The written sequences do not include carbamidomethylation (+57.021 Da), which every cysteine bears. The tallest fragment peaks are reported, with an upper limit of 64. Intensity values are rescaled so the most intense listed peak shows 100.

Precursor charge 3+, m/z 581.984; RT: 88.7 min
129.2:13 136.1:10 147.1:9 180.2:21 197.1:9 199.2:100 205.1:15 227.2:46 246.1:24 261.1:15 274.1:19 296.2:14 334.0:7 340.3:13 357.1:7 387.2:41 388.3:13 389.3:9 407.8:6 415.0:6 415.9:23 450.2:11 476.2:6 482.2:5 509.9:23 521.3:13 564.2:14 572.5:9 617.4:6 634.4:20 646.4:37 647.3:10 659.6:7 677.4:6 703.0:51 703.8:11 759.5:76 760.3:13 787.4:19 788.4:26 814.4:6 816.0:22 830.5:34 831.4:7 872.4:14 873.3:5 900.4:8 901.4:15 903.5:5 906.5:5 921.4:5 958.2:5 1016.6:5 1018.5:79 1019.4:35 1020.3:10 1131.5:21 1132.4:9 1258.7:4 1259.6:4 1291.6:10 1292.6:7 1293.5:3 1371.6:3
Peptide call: LIILCLPEDKCEIK, probability 99%
Elemental formula: C77H134N18O23S2
Theoretical neutral mass: 1742.9311 Da
Matched intensity: 51%
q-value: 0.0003
Protein's organism: Danio rerio
Order not shown by the fragments: E8-D9, K10-I13
Fragment matches: 147.1 [y1 +K], 677.4 [y5], 921.4 [y7 +ED], 1018.5 [y8 +P], 509.9 [y8++], 1131.5 [y9 +L], 1291.6 [y10 +C], 646.4 [y10++], 703.0 [y11++ +L], 759.5 [y12++ +I], 816.0 [y13++ +I], 227.2 [b2 +LI], 340.3 [b3 +I], 129.2 [y1-H2O], 903.5 [y7-H2O], 199.2 [a2], 1019.4 [y8 M+1], 1132.4 [y9 M+1], 1292.6 [y10 M+1]

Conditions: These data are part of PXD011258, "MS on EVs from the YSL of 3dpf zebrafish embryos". Sample species: Danio rerio. The sample: material: extracellular vesicles. Digestion: trypsin. Data were collected with HCD fragmentation on LTQ Orbitrap. Fragment masses are of low resolution, good to about 0.5 m/z.